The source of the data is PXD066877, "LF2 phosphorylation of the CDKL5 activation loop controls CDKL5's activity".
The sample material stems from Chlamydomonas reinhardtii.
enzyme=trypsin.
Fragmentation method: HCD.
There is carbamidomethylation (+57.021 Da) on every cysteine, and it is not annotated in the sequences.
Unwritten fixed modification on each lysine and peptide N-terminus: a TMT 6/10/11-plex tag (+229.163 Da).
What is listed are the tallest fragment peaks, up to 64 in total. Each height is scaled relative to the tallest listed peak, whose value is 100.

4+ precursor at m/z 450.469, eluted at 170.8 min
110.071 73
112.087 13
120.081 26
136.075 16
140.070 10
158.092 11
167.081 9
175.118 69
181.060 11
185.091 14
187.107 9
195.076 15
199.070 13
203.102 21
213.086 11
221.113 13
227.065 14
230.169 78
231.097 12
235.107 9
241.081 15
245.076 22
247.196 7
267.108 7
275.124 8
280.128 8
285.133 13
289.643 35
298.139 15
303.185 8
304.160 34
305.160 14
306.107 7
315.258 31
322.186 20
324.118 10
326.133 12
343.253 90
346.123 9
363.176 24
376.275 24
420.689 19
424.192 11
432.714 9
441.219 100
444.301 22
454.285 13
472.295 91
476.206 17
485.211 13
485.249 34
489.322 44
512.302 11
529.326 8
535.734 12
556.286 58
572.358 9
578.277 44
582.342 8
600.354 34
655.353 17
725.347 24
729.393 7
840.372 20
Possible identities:
1) LEQETEDFHHER | confident
Mods: only the fixed ones
Protein match: Uncharacterized protein (CHLRE_02g108450v5, A8I3Q0)
Species: Chlamydomonas reinhardtii
Precursor neutral mass: 1797.847 Da
Residues the ladder does not order: none
Peak assignments:
110.071 73 <Imm-H>
112.087 13 <Imm-R-NH3>
120.081 26 <Imm-F>
136.075 16 <unknown>
140.070 10 <unknown>
158.092 11 <y1-NH3>
167.081 9 <unknown>
175.118 69 <y1>
181.060 11 <unknown>
185.091 14 <unknown>
187.107 9 <unknown>
195.076 15 <unknown>
199.070 13 <unknown>
203.102 21 <int ET-CO>
213.086 11 <int ET-H2O>
221.113 13 <y3 2+>
227.065 14 <int ED-H2O>
230.169 78 <intact tag>
231.097 12 <int ET>
235.107 9 <unknown>
241.081 15 <unknown>
245.076 22 <int ED>
247.196 7 <unknown>
267.108 7 <int HE>
275.124 8 <int HH>
280.128 8 <unknown>
285.133 13 <int FH>
289.643 35 <y4 2+>
298.139 15 <unknown>
303.185 8 <unknown>
304.160 34 <y2>
305.160 14 <unknown>
306.107 7 <unknown>
315.258 31 <a1>
322.186 20 <unknown>
324.118 10 <unknown>
326.133 12 <unknown>
343.253 90 <b1>
346.123 9 <int TED>
363.176 24 <y5 2+>
376.275 24 <unknown>
420.689 19 <y6 2+>
424.192 11 <y3-NH3>
432.714 9 <unknown>
441.219 100 <y3>
444.301 22 <a2>
454.285 13 <b2-H2O>
472.295 91 <b2>
476.206 17 <y7-H2O 2+>
485.211 13 <y7 2+>
485.249 34 <unknown>
489.322 44 <unknown>
512.302 11 <unknown>
529.326 8 <unknown>
535.734 12 <y8 2+>
556.286 58 <unknown>
572.358 9 <a3>
578.277 44 <y4>
582.342 8 <b3-H2O>
600.354 34 <b3>
655.353 17 <unknown>
725.347 24 <y5>
729.393 7 <b4>
840.372 20 <y6>